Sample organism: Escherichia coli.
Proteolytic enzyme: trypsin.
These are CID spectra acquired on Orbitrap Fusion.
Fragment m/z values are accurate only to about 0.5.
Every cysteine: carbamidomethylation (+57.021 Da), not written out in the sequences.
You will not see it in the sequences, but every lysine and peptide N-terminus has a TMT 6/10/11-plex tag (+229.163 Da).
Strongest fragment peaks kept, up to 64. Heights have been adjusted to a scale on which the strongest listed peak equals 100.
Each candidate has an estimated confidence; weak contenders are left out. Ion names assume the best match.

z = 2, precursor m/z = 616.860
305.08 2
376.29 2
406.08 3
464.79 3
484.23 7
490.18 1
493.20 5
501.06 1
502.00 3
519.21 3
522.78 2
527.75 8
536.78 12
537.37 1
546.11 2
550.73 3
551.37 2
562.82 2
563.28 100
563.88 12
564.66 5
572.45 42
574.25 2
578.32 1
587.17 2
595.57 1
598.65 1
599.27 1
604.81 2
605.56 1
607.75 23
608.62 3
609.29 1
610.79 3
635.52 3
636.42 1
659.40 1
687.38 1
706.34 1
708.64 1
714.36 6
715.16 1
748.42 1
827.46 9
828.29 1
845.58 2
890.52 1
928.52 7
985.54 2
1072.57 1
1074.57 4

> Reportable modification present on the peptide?
None.

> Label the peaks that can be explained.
{"y5": 406.08, "y6 +L": 519.21, "b6": 714.36, "b7 +L": 827.46, "b8 +T": 928.52, "b4-H2O": 484.23, "p-H2O²⁺": 607.75, "b7+i": 828.29}

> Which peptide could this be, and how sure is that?
SAGGIVLTGSAA
ID confidence: 0.99
Alternatives: none